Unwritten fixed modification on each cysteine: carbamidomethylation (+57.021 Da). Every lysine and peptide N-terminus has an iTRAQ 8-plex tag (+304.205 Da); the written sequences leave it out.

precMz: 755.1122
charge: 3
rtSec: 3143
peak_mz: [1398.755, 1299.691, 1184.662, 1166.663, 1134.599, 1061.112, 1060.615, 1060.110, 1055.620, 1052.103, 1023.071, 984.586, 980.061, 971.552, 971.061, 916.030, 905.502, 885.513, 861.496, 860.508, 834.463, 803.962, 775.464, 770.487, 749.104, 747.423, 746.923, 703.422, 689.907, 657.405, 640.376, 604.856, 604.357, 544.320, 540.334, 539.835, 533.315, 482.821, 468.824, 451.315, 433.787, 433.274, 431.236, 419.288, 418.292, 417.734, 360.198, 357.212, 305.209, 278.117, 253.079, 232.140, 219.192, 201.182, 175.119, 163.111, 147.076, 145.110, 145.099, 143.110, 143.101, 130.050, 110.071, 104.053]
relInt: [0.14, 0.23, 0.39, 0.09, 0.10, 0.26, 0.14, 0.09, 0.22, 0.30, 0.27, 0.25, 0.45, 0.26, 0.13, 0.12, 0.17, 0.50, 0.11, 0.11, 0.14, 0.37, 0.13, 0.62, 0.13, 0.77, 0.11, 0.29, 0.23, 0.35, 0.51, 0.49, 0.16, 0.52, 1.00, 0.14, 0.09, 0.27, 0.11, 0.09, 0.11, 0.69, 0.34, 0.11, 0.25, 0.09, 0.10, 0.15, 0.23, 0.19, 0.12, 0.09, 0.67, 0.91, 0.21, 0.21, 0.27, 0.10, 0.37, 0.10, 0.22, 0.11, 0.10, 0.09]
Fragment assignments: [(175.12, "y1"), (232.14, "y2"), (360.20, "y3"), (431.24, "y4"), (433.27, "b1"), (482.82, "b3(2+)"), (540.33, "b4(2+)"), (544.32, "y5"), (604.86, "b5(2+)"), (640.38, "b6(2+)"), (657.41, "y6"), (689.91, "b7(2+)"), (747.42, "b8(2+)"), (749.10, "precursor-H2O(3+)"), (770.49, "y7"), (803.96, "b9(2+)"), (860.51, "b10(2+)"), (885.51, "y8"), (916.03, "y14(2+)"), (984.59, "y9"), (1055.62, "y10"), (1184.66, "y11"), (1299.69, "y12"), (1398.76, "y13")]
ID: QKVDEAVDLILAQGR
Match confidence: 99%
Modified residues: only the fixed ones; Share of listed intensity explained: 52%; Measured neutral mass: 2262.315 Da; Order not shown by the fragments: none

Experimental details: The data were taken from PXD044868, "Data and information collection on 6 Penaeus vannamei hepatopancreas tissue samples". The sample was prepared from Penaeus vannamei. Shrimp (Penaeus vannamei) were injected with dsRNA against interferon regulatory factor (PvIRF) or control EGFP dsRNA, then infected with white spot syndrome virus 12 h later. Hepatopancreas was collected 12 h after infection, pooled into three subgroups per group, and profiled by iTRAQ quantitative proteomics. Sample details: material: hepatopancreas; treatment: white spot syndrome virus infection; time: 12 h post infection. Protease used: trypsin. The measurements were made on Q Exactive HF.